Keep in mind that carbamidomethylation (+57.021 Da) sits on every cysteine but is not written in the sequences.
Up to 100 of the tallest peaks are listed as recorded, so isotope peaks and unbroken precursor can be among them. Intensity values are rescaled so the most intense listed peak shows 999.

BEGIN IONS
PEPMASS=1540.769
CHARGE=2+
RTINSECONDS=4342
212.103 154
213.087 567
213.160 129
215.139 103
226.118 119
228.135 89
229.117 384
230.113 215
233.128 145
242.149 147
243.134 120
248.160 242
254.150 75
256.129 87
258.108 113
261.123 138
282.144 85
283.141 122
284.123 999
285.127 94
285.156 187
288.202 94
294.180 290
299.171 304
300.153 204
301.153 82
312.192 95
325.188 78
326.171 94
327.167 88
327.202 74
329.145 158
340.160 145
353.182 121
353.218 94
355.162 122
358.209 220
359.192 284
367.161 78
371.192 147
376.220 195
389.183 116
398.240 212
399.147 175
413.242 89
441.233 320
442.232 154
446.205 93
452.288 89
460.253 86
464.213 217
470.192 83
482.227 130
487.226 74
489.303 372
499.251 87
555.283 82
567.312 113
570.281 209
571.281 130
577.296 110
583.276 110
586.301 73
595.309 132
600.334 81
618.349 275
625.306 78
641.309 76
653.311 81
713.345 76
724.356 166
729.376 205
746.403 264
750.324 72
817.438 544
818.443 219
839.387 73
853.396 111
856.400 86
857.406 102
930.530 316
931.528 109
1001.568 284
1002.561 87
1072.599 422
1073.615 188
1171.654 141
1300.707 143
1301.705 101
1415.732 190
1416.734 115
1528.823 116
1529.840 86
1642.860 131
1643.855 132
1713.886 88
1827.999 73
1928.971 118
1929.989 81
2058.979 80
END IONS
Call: DIAPDAPTLEETNANLDEVAALAQELQTK
Estimated confidence: 0.99
Elemental formula: C131H214N34O51
Intensity explained: 59%
Bond coverage: 19 of 28
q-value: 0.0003
Observed mass: 3079.523 Da
Order not shown by the fragments: D1-I2, P4-A6, P7-E11, T12-N13, T28-K29
Peak assignments:
284.12 → int(APD)
817.44 → y7
1072.60 → y10
229.12 → b2
489.30 → y4
441.23 → int(PTLE)
930.53 → y8
299.17 → int(ANL)
294.18 → int(PTL-H2O)
1001.57 → y9
359.19 → y3-NH3
618.35 → y5
746.40 → y6
248.16 → y2
358.21 → y3-H2O
818.44 → y7 M+1
729.38 → y6-NH3
300.15 → b3
376.22 → y3
1415.73 → y13
329.15 → int(AQE)
442.23 → int(PTLE) M+1
371.19 → int(QEL)
242.15 → int(VAA)
1300.71 → y12
1171.65 → y11
595.31 → int(PDAPTL)
1643.86 → y15 M+1
1642.86 → y15
482.23 → int(PDAPT)
355.16 → int(APDA)
353.18 → int(QEL-H2O)
1928.97 → y18
1528.82 → y14
1416.73 → y13 M+1
583.28 → b6
931.53 → y8 M+1
1301.71 → y12 M+1
312.19 → int(PTL)
285.13 → int(APD) M+1
1713.89 → y16
499.25 → int(QELQ)
282.14 → b3-H2O
1929.99 → y18 M+1
600.33 → y5-H2O
327.20 → int(AALA)

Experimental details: Digest: trypsin. Fragmentation method: HCD.